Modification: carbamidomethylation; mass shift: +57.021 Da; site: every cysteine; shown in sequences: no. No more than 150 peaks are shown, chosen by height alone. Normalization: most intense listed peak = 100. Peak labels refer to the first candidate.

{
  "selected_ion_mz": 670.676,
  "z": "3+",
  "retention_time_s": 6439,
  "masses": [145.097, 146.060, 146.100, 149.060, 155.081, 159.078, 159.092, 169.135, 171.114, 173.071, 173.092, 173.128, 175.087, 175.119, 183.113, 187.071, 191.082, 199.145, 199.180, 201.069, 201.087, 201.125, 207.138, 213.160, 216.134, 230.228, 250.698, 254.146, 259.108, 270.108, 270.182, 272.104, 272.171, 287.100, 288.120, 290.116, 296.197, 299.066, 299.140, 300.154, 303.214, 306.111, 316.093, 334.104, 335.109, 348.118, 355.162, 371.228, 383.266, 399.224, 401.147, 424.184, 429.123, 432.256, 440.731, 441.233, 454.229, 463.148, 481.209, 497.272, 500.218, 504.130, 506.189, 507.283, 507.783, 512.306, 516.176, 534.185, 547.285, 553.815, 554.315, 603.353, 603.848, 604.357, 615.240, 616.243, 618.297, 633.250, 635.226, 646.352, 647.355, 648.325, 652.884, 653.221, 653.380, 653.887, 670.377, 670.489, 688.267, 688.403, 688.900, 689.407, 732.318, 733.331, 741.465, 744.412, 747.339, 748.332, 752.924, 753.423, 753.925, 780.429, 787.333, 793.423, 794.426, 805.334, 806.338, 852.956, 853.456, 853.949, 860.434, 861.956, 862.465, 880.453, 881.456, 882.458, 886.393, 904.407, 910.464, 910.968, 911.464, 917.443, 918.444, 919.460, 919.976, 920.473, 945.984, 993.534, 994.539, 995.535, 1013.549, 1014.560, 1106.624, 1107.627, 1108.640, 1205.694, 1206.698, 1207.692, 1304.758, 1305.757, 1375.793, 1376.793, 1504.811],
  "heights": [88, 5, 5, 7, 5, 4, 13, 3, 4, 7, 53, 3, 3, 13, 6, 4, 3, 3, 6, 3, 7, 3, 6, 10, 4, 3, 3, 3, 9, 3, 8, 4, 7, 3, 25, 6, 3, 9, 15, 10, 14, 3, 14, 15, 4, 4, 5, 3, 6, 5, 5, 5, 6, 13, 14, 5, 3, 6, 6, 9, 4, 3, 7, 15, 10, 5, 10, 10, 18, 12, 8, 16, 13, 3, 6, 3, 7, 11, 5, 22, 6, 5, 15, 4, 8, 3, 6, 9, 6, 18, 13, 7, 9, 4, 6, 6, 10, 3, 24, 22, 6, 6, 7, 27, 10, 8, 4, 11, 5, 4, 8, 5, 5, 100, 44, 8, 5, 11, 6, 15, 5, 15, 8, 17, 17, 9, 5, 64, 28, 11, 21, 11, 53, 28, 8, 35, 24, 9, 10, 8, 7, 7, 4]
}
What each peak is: 175.119 y1 | 303.214 y2 | 432.256 y3 | 547.285 y4 | 646.352 y5 | 793.423 y6 | 880.453 y7 | 440.731 y7 2+ | 993.534 y8 | 497.272 y8 2+ | 1106.624 y9 | 553.815 y9 2+ | 1205.694 y10 | 603.353 y10 2+ | 1304.758 y11 | 652.884 y11 2+ | 1375.793 y12 | 688.403 y12 2+ | 752.924 y13 2+ | 861.956 y14 2+ | 173.092 b2 | 288.120 b3 | 506.189 b4 | 635.226 b5 | 805.334 b7 | 904.407 b8 | 744.412 y13-NH3 2+ | 852.956 y14-H2O 2+ | 910.464 y15-H2O 2+ | 910.968 y15-NH3 2+ | 945.984 y16-H2O 2+ | 155.081 b2-H2O | 270.108 b3-H2O | 688.267 b6-H2O | 787.333 b7-H2O | 886.393 b8-H2O | 145.097 a2 | 159.078 int. AD-CO | 171.114 int. AV | 173.128 int. IS-CO | 183.113 int. IS-H2O | 187.071 int. AD | 199.145 int. VV | 201.087 int. EA | 201.125 int. IS | 213.160 int. VL | 270.182 int. AVV | 300.154 int. EAV | 306.111 int. DW[Dioxidation]-CO | 334.104 int. DW[Dioxidation] | 348.118 int. W[Dioxidation]E | 383.266 int. AVVL | 399.224 int. EAVV | 463.148 int. DW[Dioxidation]E | 534.185 int. ADW[Dioxidation]E | 159.092 imm W | 146.100 a2 isotope | 335.109 int. DW[Dioxidation] isotope | 441.233 y7 2+ isotope | 554.315 y9 2+ isotope | 647.355 y5 isotope | 653.380 y11 2+ isotope | 653.887 y11 2+ 2nd isotope | 688.900 y12 2+ isotope | 689.407 y12 2+ 2nd isotope | 753.423 y13 2+ isotope | 753.925 y13 2+ 2nd isotope | 794.426 y6 isotope | 806.338 b7 isotope | 853.456 y14-H2O 2+ isotope | 862.465 y14 2+ isotope | 881.456 y7 isotope | 882.458 y7 2nd isotope | 911.464 y15-NH3 2+ isotope | 994.539 y8 isotope | 995.535 y8 2nd isotope | 1107.627 y9 isotope | 1108.640 y9 2nd isotope | 1206.698 y10 isotope | 1207.692 y10 2nd isotope | 1305.757 y11 isotope | 1376.793 y12 isotope
Proposed peptide: TADW[Dioxidation]EAVVLISFVDEKR 90%
Modifications: dioxidation on W4
Molecular formula: C90H140N22O30
Calculated mass: 2009.0106 Da
Bonds covered: 15 of 16
From protein: 5'-3' exoribonuclease 1 (XRN1, P22147)
Protein positions: 635-651
Organism: Saccharomyces cerevisiae

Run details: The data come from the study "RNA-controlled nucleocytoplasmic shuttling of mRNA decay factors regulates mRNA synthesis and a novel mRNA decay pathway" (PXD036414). Organism: Saccharomyces cerevisiae. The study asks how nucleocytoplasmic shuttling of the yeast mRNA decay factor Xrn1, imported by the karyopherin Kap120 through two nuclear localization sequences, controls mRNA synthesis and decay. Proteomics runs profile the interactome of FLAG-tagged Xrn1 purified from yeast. Conditions of this sample: treatment: anti-FLAG pull-down (bait Xrn1-FLAG); extract: SDS-PAGE in-gel tryptic digest. Protein digestion was performed with trypsin. Fragmentation by HCD; spectra measured on Q Exactive.